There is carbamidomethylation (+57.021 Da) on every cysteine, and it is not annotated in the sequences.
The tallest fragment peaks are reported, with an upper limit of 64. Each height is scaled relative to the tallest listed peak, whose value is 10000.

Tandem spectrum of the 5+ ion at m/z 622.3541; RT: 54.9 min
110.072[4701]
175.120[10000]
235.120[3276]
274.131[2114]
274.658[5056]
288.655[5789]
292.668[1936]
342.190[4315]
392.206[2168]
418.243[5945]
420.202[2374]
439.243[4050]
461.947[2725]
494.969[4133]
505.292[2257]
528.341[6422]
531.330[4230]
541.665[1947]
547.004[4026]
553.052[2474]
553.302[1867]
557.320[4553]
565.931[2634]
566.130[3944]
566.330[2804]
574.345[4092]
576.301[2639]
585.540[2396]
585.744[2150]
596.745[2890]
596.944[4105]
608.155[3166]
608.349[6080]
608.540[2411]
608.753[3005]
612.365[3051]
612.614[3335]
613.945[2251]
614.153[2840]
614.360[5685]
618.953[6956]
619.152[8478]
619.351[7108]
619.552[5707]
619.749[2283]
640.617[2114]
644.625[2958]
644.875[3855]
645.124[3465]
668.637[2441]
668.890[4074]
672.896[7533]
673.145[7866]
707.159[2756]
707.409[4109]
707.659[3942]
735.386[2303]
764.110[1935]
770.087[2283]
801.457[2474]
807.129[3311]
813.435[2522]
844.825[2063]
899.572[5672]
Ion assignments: {"immonium H": 110.072, "y1": 175.120, "b6^2": 288.655, "b4": 342.190, "y4": 418.243, "b5": 439.243, "y13^3": 461.947, "y14^3": 494.969, "y5": 531.330, "b6": 576.301, "y12^2": 614.360, "precursor-NH3^5": 618.953, "precursor-NH3^5 iso1": 619.152, "precursor-NH3^5 iso2": 619.351, "precursor-NH3^5 iso3": 619.552, "y20^3": 764.110, "y21^3": 807.129, "b14^2": 813.435, "y22^3": 844.825, "y9": 899.572}
Top candidate: RAGGPHLEYFVRLEVRRGDLAALLSGVR - strong
Elemental formula: C138H227N45O37; Calculated monoisotopic mass: 3106.7265 Da; Precursor mass error: +2.5 ppm; Matched intensity: 40%; Protein match: Tyrosine 3-monooxygenase (TH, P07101); Location: 153-180; Organism: Homo sapiens; Precursor neutral mass: 3106.734 Da

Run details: Sampled organism(s): Homo sapiens. The experiment used HCD for fragmentation.